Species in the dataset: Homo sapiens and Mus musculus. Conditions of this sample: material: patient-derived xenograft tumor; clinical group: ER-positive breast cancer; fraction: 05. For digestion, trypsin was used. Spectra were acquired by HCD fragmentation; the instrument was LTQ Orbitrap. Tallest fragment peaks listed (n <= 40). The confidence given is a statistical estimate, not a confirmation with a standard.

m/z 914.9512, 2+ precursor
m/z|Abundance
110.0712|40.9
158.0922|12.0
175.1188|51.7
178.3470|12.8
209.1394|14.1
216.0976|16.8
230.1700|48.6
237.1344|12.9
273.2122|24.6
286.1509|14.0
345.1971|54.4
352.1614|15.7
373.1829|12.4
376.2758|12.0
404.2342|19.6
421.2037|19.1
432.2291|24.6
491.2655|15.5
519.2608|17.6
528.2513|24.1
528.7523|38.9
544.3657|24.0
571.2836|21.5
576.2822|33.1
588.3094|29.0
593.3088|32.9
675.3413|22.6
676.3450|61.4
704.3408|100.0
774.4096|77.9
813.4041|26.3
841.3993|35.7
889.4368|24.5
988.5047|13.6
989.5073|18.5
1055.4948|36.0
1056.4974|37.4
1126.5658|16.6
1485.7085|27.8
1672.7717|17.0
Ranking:
1. (+229.16)-DSSGQHVDVSPTSQR: confident
Modifications: a TMT 6/10/11-plex tag on the N-terminus
Molecular formula: C71[13C]4H122N23[15N]O29
Theoretical neutral mass: 1827.8914 Da
Mass error: -1.9 ppm
Share of listed intensity explained: 78%
Backbone bonds with an ion: 11 of 14
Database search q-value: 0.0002
Source protein: Aconitate hydratase, mitochondrial (ACO2, Q99798)
Location: 550-564
Residues whose order the peaks leave open: P11-Q14
Ions assigned:
* 110.0712 = immonium H
* 158.0922 = y1-NH3
* 175.1188 = y1
* 209.1394 = internal HV-CO
* 216.0976 = internal SQ
* 230.1700 = intact tag
* 237.1344 = internal HV
* 286.1509 = y2-NH3
* 345.1971 = b1
* 352.1614 = internal HVD
* 373.1829 = y3-NH3
* 404.2342 = a2
* 432.2291 = b2
* 519.2608 = b3
* 528.2513 = b8^2
* 571.2836 = y5-NH3
* 576.2822 = b4
* 588.3094 = y5
* 675.3413 = y6
* 676.3450 = a5
* 704.3408 = b5
* 774.4096 = y7
* 813.4041 = a6
* 841.3993 = b6
* 889.4368 = y8
* 988.5047 = y9
* 1055.4948 = b8
* 1056.4974 = b8 isotope